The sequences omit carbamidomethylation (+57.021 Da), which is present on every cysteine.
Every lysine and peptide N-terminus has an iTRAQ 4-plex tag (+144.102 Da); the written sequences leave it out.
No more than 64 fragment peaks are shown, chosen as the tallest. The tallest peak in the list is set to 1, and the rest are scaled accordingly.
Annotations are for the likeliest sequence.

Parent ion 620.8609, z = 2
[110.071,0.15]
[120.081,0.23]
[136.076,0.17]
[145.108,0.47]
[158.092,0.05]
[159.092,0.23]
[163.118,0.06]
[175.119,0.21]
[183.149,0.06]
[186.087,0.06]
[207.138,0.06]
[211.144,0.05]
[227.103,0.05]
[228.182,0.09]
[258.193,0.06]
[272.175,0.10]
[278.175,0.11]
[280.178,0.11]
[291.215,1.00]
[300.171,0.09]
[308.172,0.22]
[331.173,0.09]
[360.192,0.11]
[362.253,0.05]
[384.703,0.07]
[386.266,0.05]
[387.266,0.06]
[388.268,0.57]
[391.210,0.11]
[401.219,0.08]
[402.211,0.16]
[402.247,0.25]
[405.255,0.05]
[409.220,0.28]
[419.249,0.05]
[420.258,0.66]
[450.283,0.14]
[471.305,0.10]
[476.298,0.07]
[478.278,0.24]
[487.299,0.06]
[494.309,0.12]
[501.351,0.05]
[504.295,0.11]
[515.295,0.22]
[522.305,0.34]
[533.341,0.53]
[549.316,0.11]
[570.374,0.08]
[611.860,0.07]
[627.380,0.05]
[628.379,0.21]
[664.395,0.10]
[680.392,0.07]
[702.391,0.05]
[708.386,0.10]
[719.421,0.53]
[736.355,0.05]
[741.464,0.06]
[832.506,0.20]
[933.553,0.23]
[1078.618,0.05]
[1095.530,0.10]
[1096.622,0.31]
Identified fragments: 291.215 -> y1, 420.258 -> y2, 533.341 -> y3, 719.421 -> y4, 832.506 -> y5, 933.553 -> y6, 308.172 -> b1, 409.220 -> b2, 522.305 -> b3, 708.386 -> b4, 402.247 -> y2-18, 702.391 -> y4-17, 391.210 -> b2-18, 504.295 -> b3-18, 280.178 -> a1, 494.309 -> a3, 680.392 -> a4, 611.860 -> p-18^2+, 272.175 -> int(LW-28), 300.171 -> int(LW), 401.219 -> int(TLW), 136.076 -> imm. Y, 159.092 -> imm. W, 145.108 -> intact tag
Peptide matches:
1. YTLWIEK (confidence 99%)
Mods: only the fixed ones
Chemical formula: C55[13C]6H93N11[15N]2O14
Calculated monoisotopic mass: 1239.7107 Da
Share of listed intensity explained: 58%
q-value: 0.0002
Source protein: Serine protease 55 (Prss55, Q14BX2)
Protein positions: 257-263
Species: Mus musculus
Precursor neutral mass: 1239.707 Da
Order taken from the database: none

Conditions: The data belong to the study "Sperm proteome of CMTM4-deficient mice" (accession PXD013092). Source organism: Mus musculus. Conditions of this sample: material: sperm; itraq mix: Cmtm4 knockout and wild type. Enzyme used for proteolysis: trypsin. The instrument used was Q Exactive.